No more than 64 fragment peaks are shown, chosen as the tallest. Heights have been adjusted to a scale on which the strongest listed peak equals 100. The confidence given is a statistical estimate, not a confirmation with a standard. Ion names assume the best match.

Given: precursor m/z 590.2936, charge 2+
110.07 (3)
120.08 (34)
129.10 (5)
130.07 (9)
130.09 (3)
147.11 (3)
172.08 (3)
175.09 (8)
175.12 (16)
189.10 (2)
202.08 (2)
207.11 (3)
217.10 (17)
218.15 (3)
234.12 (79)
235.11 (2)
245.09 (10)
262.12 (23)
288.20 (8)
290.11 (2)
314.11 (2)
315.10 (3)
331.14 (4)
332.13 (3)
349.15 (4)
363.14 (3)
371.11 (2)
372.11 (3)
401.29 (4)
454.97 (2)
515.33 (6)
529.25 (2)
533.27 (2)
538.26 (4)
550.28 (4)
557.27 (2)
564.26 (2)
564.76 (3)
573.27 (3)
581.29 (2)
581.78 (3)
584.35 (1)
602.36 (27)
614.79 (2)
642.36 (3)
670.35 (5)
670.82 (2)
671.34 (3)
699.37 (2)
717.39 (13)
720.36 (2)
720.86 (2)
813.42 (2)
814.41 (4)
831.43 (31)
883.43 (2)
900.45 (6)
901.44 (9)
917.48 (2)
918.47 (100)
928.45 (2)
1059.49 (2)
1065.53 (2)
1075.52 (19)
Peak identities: 175.12 y1+ +R | 288.20 y2+ +I | 401.29 y3+ +L | 515.33 y4+ +N | 602.36 y5+ +S | 717.39 y6+ +N[Deamidated] | 831.43 y7+ +N | 918.47 y8+ +S | 1065.53 y9+ +F | 533.27 y9++ | 262.12 b2+ +NF | 349.15 b3+ +S | 584.35 y5-H2O+ | 699.37 y6-H2O+ | 813.42 y7-H2O+ | 814.41 y7-NH3+ | 900.45 y8-H2O+ | 901.44 y8-NH3+ | 245.09 b2-NH3+ | 331.14 b3-H2O+ | 332.13 b3-NH3+ | 234.12 a2+ | 581.29 p-H2O++ | 581.78 p-NH3++ | 202.08 internal SN | 207.11 internal FS-CO | 217.10 internal FS-H2O | 235.11 internal FS | 120.08 immonium F
Best match: NFSNN[Deamidated]SNLIR [99%]
Modified residues: deamidation on N5 | Molecular formula: C49H78N16O18 | Calculated mass: 1178.5680 Da | Cleavages seen: 9 of 9 | Protein match: Zinc finger protein 263 (ZNF263, O14978) | Stretches of unproven order: none

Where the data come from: The analysed material came from Homo sapiens. The protein sample was treated with trypsin for digestion. Fragmentation was done with HCD.